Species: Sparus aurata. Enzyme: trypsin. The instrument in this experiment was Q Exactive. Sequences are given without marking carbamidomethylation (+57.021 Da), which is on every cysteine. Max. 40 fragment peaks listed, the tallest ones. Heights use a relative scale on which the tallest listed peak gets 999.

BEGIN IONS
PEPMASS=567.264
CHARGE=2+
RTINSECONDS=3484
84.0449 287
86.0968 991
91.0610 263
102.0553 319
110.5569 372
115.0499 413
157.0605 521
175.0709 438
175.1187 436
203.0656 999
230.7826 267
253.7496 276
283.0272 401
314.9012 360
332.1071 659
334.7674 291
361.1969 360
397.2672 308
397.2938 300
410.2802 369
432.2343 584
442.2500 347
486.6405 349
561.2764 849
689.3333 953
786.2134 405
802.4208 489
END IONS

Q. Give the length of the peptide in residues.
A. 9 residues.

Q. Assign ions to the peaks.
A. 203.0656 (b2) | 86.0968 (Imm-L/I) | 689.3333 (y5) | 561.2764 (y4) | 332.1071 (b3) | 432.2343 (y3) | 802.4208 (y6) | 175.0709 (a2) | 175.1187 (y1) | 361.1969 (y2) | 102.0553 (Imm-E) | 84.0449 (Imm-E-H2O)

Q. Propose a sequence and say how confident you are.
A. SDELQEAWR - near certain, 99%

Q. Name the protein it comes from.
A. Glucose-6-phosphate 1-dehydrogenase (G6PD, A0A671XWC8), residues 480 to 488.

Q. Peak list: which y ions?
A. y1, y2, y3, y4, y5 and y6.

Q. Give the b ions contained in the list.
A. b2 and b3.

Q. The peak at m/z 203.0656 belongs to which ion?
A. For m/z 203.0656, the assignment is b2: the first 2 residues (SD), charge 1+.